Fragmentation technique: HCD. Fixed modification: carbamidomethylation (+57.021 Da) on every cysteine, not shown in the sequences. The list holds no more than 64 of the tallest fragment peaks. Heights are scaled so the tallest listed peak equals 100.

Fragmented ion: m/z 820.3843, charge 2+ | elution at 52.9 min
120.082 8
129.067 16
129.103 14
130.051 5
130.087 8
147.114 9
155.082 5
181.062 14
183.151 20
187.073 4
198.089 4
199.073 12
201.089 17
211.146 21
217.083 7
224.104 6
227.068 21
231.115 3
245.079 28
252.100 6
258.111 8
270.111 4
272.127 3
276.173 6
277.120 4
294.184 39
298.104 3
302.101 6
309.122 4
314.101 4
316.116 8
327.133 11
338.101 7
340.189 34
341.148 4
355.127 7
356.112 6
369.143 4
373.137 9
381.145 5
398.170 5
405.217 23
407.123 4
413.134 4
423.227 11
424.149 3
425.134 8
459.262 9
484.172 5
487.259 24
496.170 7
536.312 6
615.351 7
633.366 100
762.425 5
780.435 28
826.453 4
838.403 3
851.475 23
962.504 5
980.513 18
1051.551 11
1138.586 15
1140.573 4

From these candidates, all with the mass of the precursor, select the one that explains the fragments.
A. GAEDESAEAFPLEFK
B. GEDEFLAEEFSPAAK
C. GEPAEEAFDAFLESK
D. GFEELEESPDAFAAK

The answer is A. Matched b and y ions: 13 for A, 3 for B, 2 for C and 1 for D.

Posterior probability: 0.99
Identified fragments: 120.082 = immonium F, 129.067 = b2, 129.103 = y1-H2O, 130.087 = y1-NH3, 147.114 = y1, 183.151 = int(PL-CO), 199.073 = int(ES-H2O), 201.089 = int(AE), 211.146 = int(PL), 217.083 = int(ES), 227.068 = int(ED-H2O), 245.079 = int(ED), 258.111 = b3, 272.127 = int(AEA), 276.173 = y2-H2O, 277.120 = int(EF), 294.184 = y2, 298.104 = int(AED-H2O), 316.116 = int(AED), 340.189 = int(PLE), 355.127 = b4-H2O, 373.137 = b4, 405.217 = y3-H2O, 423.227 = y3, 484.172 = b5-H2O, 487.259 = int(FPLE), 536.312 = y4, 615.351 = y5-H2O, 633.366 = y5, 762.425 = y6-H2O, 780.435 = y6, 851.475 = y7, 962.504 = y8-H2O, 980.513 = y8, 1051.551 = y9, 1138.586 = y10